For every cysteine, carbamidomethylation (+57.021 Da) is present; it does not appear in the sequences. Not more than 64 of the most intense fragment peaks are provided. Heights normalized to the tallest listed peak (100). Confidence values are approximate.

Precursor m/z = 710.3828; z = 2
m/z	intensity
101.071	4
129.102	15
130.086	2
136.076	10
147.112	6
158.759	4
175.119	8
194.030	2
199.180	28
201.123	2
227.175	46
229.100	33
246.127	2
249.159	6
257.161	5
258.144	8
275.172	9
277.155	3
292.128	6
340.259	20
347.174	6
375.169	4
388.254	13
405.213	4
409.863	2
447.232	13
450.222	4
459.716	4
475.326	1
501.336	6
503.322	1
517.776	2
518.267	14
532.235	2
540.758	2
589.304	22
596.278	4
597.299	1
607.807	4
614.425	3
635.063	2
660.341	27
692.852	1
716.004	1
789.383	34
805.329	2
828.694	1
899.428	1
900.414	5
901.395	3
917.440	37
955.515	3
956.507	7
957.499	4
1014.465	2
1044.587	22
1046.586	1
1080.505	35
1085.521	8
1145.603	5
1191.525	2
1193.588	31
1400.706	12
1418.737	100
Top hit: LILYQEAAATNGR (secure, 99%)
Modifications: none | Mass error: -0.5 ppm | Intensity explained: 55% | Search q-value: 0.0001 | Source protein: Nucleoporin NDC1 (NDC1, Q9BTX1) | Species: Homo sapiens | Neutral mass: 1418.751 Da
Peak identities:
* 175.119 = y1
* 447.232 = y4
* 518.267 = y5
* 589.304 = y6
* 660.341 = y7
* 789.383 = y8
* 917.440 = y9
* 1080.505 = y10
* 540.758 = y10++
* 1193.588 = y11
* 597.299 = y11++
* 227.175 = b2
* 340.259 = b3
* 503.322 = b4
* 899.428 = y9-H2O
* 900.414 = y9-NH3
* 450.222 = y9-H2O++
* 955.515 = b9-H2O
* 956.507 = b9-NH3
* 199.180 = a2
* 475.326 = a4
* 249.159 = internal-LY-CO
* 277.155 = internal-LY
* 292.128 = internal-YQ
* 405.213 = internal-LYQ
* 101.071 = Imm-Q
* 136.076 = Imm-Y

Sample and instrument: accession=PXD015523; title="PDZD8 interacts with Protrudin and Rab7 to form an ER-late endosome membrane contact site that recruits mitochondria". Sample origin: Homo sapiens. Sample details: strain: HCT116; material: cells; treatment: DSP crosslinking; extract: immunoprecipitation, on-bead tryptic digest. For digestion, trypsin was used. Instrument used: Q Exactive Plus. Fragment peaks have been charge-reduced to 1+ wherever their charge could be determined.